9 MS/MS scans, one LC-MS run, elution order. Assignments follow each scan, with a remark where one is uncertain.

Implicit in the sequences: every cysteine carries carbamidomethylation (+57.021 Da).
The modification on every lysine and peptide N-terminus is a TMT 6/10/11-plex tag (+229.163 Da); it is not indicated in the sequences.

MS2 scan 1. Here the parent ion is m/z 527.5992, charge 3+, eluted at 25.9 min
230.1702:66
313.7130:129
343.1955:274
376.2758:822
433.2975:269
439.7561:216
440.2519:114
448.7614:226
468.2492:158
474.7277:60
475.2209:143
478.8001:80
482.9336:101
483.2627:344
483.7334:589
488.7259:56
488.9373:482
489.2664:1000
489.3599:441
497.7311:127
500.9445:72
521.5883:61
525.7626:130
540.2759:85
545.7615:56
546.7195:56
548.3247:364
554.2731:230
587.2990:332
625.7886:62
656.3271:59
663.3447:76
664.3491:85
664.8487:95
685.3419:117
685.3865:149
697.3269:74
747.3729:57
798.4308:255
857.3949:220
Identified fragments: 376.2758 is y(1)+; 489.3599 is y(2)+; 313.7130 is y(3)++; 587.2990 is b(3)+; 546.7195 is b(7)++; 448.7614 is y(6)-H3PO4++; 857.3949 is b(6)-H3PO4+; 497.7311 is b(7)-H3PO4++; 554.2731 is b(8)-H3PO4++; 230.1702 is tag ion
Potential peptides: {"QNDS(ph)SNHIK": 0.60, "QNDSS(ph)NHIK": 0.40}
The doubt is over which residue is modified.
Protein: Kinase (PF3D7_1316100, Q8IEF3); Organism: Plasmodium falciparum

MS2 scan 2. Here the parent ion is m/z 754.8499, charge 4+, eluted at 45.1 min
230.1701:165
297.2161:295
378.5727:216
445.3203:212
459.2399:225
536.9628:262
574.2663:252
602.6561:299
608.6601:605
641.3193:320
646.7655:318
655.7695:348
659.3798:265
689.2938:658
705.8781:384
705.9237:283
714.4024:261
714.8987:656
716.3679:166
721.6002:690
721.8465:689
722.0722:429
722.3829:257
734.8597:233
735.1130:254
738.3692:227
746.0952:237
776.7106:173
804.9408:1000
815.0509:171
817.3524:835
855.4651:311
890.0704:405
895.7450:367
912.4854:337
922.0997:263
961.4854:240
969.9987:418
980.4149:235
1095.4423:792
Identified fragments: 445.3203 is y(3)++; 297.2161 is y(3)+++; 378.5727 is y(5)+++; 641.3193 is y(11)+++; 815.0509 is y(15)+++; 459.2399 is b(2)+; 574.2663 is b(3)+; 689.2938 is b(4)+; 817.3524 is b(5)+; 980.4149 is b(6)+; 1095.4423 is b(7)+; 659.3798 is y(7)-H3PO4++; 804.9408 is y(9)-H3PO4++; 855.4651 is y(10)-H3PO4++; 912.4854 is y(11)-H3PO4++; 969.9987 is y(12)-H3PO4++; 230.1701 is tag ion
Potential peptides: {"NDDDQYDNTYQS(ph)DEDRKK": 0.99}
Calculated monoisotopic mass: 3015.3704 Da; Protein: Uncharacterized protein PF3D7_1225600 (PF3D7_1225600, Q8I5G1); Organism: Plasmodium falciparum

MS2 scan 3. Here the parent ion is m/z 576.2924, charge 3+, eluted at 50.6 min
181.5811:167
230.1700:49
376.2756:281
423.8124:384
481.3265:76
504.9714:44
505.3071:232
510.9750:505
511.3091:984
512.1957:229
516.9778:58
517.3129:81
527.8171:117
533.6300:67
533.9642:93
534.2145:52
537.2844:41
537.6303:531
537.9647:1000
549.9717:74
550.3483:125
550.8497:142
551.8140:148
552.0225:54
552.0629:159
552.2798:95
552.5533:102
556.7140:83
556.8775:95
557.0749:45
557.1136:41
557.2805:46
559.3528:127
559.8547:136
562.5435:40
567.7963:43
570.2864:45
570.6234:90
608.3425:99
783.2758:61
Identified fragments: 376.2756 is y(1)+; 423.8124 is y(3)++; 481.3265 is y(4)++; 608.3425 is y(6)++; 512.1957 is b(2)+; 559.3528 is y(6)-H3PO4++; 783.2758 is b(5)-H3PO4+; 570.2864 is precursor-H2O+++; 230.1700 is tag ion; 559.8547 is y(6)-H3PO4++ iso1; 570.6234 is precursor-H2O+++ iso1
Potential peptides: {"S(ph)DSS(ph)DLKK": 0.60, "S(ph)DS(ph)SDLKK": 0.40}
The doubt is over which residue is modified.
Protein: H/ACA ribonucleoprotein complex subunit 4, putative (PF3D7_1417500, Q8ILS0); Organism: Plasmodium falciparum

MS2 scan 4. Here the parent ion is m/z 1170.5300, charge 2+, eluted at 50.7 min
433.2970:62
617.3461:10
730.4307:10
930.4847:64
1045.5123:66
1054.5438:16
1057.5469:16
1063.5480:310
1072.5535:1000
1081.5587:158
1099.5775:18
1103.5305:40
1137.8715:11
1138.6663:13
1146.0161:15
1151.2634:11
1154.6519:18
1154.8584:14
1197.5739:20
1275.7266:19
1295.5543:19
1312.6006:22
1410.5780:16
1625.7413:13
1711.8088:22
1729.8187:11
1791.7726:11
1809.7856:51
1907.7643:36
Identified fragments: 433.2970 is y(2)+; 1295.5543 is y(9)+; 1410.5780 is y(10)+; 930.4847 is b(6)+; 1045.5123 is b(7)+; 1625.7413 is b(12)+; 1907.7643 is b(14)+; 617.3461 is y(4)-H3PO4+; 730.4307 is y(5)-H3PO4+; 1197.5739 is y(9)-H3PO4+; 1312.6006 is y(10)-H3PO4+; 1809.7856 is b(14)-H3PO4+
Potential peptides: {"ERTAQDDNS(ph)SVLS(ph)DGK": 0.45, "ERTAQDDNSS(ph)VLS(ph)DGK": 0.45}
The doubt is over which residue is modified.
Protein: 26S proteasome regulatory subunit RPN2, putative (PF3D7_1466300, Q8IKH3); Organism: Plasmodium falciparum

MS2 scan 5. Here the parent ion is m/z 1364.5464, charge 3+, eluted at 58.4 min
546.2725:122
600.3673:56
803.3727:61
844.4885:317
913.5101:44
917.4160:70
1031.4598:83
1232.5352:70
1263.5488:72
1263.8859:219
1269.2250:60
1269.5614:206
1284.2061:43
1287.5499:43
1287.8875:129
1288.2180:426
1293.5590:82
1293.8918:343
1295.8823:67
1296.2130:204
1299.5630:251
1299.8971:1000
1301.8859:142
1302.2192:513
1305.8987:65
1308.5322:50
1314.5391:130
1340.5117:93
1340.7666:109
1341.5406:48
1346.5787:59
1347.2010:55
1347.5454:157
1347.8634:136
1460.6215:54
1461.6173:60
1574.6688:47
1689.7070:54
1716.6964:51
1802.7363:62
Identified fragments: 600.3673 is y(3)+; 844.4885 is y(5)+; 546.2725 is b(3)+; 803.3727 is b(5)+; 917.4160 is b(6)+; 1031.4598 is b(7)+; 1232.5352 is b(9)+; 1346.5787 is b(10)+; 1460.6215 is b(11)+; 1574.6688 is b(12)+; 1802.7363 is b(14)+; 913.5101 is y(6)-H3PO4+; 1461.6173 is b(11)+ iso1
Potential peptides: {"NSDEQNNSNNNNNNSS(ph)SSNFCSNNNS(ph)PFSHK": 0.20, "NSDEQNNSNNNNNNSSSSNFCS(ph)NNNS(ph)PFSHK": 0.15, "NSDEQNNSNNNNNNSSSS(ph)NFCSNNNS(ph)PFSHK": 0.15, "NSDEQNNSNNNNNNSSS(ph)SNFCSNNNS(ph)PFSHK": 0.15}
The doubt is over which residue is modified.

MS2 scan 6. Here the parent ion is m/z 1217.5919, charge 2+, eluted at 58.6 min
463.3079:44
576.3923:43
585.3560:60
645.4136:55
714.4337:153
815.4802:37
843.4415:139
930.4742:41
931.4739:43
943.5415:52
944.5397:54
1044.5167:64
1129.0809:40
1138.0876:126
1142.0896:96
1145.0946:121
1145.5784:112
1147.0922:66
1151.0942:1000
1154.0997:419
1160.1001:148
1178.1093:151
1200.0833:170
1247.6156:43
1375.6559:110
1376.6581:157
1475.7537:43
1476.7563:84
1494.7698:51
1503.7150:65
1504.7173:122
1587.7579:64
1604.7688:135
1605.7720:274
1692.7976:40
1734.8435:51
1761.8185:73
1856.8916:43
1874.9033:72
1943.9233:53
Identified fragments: 463.3079 is y(2)+; 576.3923 is y(3)+; 931.4739 is y(6)+; 1504.7173 is y(11)+; 585.3560 is b(3)+; 843.4415 is b(5)+; 930.4742 is b(6)+; 1044.5167 is b(7)+; 1375.6559 is b(10)+; 1503.7150 is b(11)+; 1604.7688 is b(12)+; 645.4136 is y(4)-H3PO4+; 1376.6581 is b(10)+ iso1
Potential peptides: {"NLQEESNTTEQTSS(ph)LSK": 0.90, "NLQEESNTTEQTS(ph)SLSK": 0.05}
The doubt is over which residue is modified.
Calculated monoisotopic mass: 2433.1678 Da; Protein: Kelch domain-containing protein, putative (PF3D7_1468100, Q8IKF6); Organism: Plasmodium falciparum

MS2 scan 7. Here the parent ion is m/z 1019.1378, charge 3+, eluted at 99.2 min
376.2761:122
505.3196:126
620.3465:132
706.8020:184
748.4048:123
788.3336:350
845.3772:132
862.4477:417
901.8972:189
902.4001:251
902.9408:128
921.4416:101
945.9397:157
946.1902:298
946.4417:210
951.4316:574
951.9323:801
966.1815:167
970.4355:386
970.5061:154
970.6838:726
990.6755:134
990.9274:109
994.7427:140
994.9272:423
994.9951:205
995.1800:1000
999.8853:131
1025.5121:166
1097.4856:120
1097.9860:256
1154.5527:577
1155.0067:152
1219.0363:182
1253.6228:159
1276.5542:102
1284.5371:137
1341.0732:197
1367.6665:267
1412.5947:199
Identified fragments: 376.2761 is y(1)+; 505.3196 is y(2)+; 620.3465 is y(3)+; 748.4048 is y(4)+; 862.4477 is y(5)+; 1025.5121 is y(6)+; 1154.5527 is y(7)+; 1253.6228 is y(8)+; 1367.6665 is y(9)+; 1284.5371 is b(8)+; 1412.5947 is b(9)+; 706.8020 is b(9)++; 788.3336 is b(10)++; 901.8972 is b(12)++; 951.4316 is b(13)++; 1097.4856 is b(15)++; 902.4001 is b(12)++ iso1; 951.9323 is b(13)++ iso1; 1097.9860 is b(15)++ iso1
Potential peptides: {"HY(ph)ESDTELQYLNVEYNQDEK": 0.80, "HYES(ph)DTELQYLNVEYNQDEK": 0.10, "HYESDT(ph)ELQYLNVEYNQDEK": 0.10}
The doubt is over which residue is modified.
Protein: Zinc finger protein, putative (PF3D7_1433400, Q8ILC9); Organism: Plasmodium falciparum

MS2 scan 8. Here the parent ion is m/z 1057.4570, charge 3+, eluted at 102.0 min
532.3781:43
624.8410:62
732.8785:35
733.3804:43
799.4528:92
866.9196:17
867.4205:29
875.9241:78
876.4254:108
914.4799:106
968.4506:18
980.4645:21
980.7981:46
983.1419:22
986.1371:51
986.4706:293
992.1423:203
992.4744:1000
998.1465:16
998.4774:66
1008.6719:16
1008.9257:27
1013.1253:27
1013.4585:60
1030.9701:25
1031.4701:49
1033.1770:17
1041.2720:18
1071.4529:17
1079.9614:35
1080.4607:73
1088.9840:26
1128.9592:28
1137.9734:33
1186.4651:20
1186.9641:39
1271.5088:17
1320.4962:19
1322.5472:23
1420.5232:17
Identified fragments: 532.3781 is y(2)+; 624.8410 is y(8)++; 732.8785 is y(10)++; 875.9241 is y(13)++; 1186.4651 is y(18)++; 799.4528 is b(5)+; 914.4799 is b(6)+; 1420.5232 is b(10)+; 866.9196 is y(13)-H2O++; 1079.9614 is y(17)-H3PO4++; 1322.5472 is b(10)-H3PO4+; 733.3804 is y(10)++ iso1; 867.4205 is y(13)-H2O++ iso1; 876.4254 is y(13)++ iso1; 1080.4607 is y(17)-H3PO4++ iso1; 1186.9641 is y(18)++ iso1
Potential peptides: {"NILNDDGS(ph)S(ph)DGNDTDVHSMFDRK": 0.90}
Calculated monoisotopic mass: 3169.3466 Da; Protein: cAMP-dependent protein kinase regulatory subunit (PF3D7_1223100, Q7KQK0); Organism: Plasmodium falciparum

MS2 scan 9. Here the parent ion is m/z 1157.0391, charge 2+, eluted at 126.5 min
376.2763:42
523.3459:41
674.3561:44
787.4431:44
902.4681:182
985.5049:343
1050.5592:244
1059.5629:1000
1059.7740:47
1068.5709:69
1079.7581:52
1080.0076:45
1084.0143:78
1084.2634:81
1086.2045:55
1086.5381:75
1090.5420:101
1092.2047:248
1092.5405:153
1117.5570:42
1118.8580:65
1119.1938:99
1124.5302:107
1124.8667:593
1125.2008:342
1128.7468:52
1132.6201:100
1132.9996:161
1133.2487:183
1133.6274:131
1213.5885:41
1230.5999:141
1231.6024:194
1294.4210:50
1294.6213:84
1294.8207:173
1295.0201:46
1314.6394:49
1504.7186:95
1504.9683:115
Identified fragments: 376.2763 is y(1)+; 523.3459 is y(2)+; 1230.5999 is y(8)+; 674.3561 is b(4)+; 787.4431 is b(5)+; 902.4681 is b(6)+; 1132.6201 is y(8)-H3PO4+; 985.5049 is b(7)-H3PO4+; 1133.6274 is y(8)-H3PO4+ iso1; 1231.6024 is y(8)+ iso1
Potential peptides: {"DISELDT(ph)PTNS(ph)EVFK": 0.70, "DISELDT(ph)PT(ph)NSEVFK": 0.15}
The doubt is over which residue is modified.
Protein: Uncharacterized protein (PF3D7_1345400, A0A5K1K9F6); Organism: Plasmodium falciparum

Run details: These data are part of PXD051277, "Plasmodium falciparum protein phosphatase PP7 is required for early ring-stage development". Species: Plasmodium falciparum 3D7. Protease for the digest: trypsin. Spectra were recorded on Orbitrap Eclipse using CID fragmentation.